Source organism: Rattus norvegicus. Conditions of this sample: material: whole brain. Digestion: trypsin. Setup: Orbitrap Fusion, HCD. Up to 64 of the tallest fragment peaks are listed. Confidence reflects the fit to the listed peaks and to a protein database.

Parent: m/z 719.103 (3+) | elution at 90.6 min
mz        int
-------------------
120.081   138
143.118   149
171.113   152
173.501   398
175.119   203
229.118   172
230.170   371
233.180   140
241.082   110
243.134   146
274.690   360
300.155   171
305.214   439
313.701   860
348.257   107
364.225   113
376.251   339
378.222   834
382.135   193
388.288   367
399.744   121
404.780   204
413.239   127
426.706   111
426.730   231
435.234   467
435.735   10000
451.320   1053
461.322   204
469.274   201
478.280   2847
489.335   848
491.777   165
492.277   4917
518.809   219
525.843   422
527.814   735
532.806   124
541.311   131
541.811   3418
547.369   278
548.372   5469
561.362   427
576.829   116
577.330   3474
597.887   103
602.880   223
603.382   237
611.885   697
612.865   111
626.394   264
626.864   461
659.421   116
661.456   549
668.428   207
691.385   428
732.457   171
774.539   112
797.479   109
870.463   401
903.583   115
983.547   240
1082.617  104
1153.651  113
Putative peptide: [TMTpro]-AIHEDIVAVELLPK[TMTpro] [0.99]
Theoretical neutral mass: 2154.2909 Da | Intensity explained: 78% | Bonds covered: 13 of 13 | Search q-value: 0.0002 | Source protein: DIS3 homolog, exosome endoribonuclease and 3'-5' exoribonuclease (Dis3, F7EPZ4) | Position in protein: 354-367 | Protein's organism: Rattus norvegicus | Measured neutral mass: 2154.287 Da | Order not fixed by the main ion series: none
Annotation:
ion	m/z
int(VA-CO)	143.118
int(VA)	171.113
int(DI)	229.118
int(EL)	243.134
y(2)^2	274.690
int(AVE)	300.155
cleaved tag	305.214
b(3)^2	313.701
a(1)	348.257
b(1)	376.251
b(4)^2	378.222
int(HED)	382.135
int(AVEL)	413.239
b(5)-H2O^2	426.730
b(5)^2	435.735
y(1)	451.320
b(2)	489.335
b(6)^2	492.277
b(7)-H2O^2	532.806
b(7)^2	541.811
y(2)	548.372
b(8)^2	577.330
b(3)	626.394
b(9)^2	626.864
y(3)	661.456
b(10)^2	691.385
y(4)	774.539
b(5)	870.463
y(5)	903.583
b(6)	983.547
b(7)	1082.617
b(8)	1153.651